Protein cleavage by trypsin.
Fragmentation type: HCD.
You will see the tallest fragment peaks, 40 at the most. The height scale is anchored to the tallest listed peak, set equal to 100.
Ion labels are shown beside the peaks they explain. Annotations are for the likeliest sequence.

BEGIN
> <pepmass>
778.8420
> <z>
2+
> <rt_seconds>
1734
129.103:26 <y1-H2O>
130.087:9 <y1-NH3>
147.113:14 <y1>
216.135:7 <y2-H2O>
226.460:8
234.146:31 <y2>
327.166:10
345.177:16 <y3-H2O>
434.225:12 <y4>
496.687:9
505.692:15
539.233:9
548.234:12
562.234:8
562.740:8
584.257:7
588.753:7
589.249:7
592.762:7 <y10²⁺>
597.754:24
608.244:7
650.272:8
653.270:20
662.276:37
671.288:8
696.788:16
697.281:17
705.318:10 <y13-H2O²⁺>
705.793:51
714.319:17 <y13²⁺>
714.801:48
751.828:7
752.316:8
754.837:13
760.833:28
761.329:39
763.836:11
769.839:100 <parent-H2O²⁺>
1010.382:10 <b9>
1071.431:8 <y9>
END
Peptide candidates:
#1 ESGVINEENIAESK + a calcium ion in place of two protons (+37.947 Da) (site open) | high